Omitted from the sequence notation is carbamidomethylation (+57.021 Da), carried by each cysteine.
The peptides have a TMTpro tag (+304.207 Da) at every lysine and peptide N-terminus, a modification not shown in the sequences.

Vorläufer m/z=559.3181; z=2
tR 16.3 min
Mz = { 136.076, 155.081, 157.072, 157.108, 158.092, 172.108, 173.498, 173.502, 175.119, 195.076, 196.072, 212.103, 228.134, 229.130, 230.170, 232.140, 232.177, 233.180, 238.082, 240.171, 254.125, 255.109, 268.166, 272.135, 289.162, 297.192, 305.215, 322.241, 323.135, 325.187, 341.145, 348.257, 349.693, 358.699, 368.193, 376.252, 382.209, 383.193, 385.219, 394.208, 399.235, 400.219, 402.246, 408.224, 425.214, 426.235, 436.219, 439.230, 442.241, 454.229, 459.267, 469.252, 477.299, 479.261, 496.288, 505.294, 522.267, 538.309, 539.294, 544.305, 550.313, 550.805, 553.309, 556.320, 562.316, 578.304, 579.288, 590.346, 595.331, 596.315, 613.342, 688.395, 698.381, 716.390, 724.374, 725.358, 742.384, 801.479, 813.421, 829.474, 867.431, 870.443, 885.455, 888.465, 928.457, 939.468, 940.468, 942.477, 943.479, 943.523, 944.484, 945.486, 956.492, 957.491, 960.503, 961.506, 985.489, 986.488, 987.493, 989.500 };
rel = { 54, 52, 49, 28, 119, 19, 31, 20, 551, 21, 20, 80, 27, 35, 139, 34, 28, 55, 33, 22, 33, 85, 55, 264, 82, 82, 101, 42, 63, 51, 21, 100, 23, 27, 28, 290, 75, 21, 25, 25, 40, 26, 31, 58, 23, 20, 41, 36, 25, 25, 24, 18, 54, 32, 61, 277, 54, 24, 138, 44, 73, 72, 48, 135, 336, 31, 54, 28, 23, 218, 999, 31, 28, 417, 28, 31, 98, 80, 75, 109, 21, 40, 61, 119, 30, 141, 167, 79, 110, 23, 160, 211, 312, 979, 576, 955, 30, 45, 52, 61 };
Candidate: AEGPGLNR
P(correct): 0.99
Modifications: only the fixed ones
Formula: C41[13C]7H81N13[15N]2O15
Mass error: +0.4 ppm
Bonds covered: 7 of 7
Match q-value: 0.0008
Protein match: Filamin A (Flna, A0A8I5ZV49)
Measured neutral mass: 1116.622 Da
Interpreted peaks: [(175.119, "y1"), (289.162, "y2"), (402.246, "y3"), (459.267, "y4"), (556.320, "y5"), (613.342, "y6"), (742.384, "y7"), (376.252, "b1"), (505.294, "b2"), (562.316, "b3"), (716.390, "b5"), (829.474, "b6"), (943.523, "b7"), (157.108, "y1-H2O"), (158.092, "y1-NH3"), (272.135, "y2-NH3"), (385.219, "y3-NH3"), (442.241, "y4-NH3"), (539.294, "y5-NH3"), (596.315, "y6-NH3"), (724.374, "y7-H2O"), (725.358, "y7-NH3"), (544.305, "b3-H2O"), (698.381, "b5-H2O"), (348.257, "a1"), (477.299, "a2"), (688.395, "a5"), (801.479, "a6"), (550.313, "precursor-H2O²⁺"), (550.805, "precursor-NH3²⁺"), (155.081, "int GP"), (212.103, "int GPG"), (228.134, "int LN"), (268.166, "int PGL"), (325.187, "int GPGL"), (341.145, "int EGPG"), (382.209, "int PGLN"), (305.215, "cleaved tag")]

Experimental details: The sample comes from Rattus norvegicus. Recorded for this sample: material: whole brain. Proteolysis was carried out with trypsin. Fragmentation was carried out by HCD, with Orbitrap Fusion as the instrument.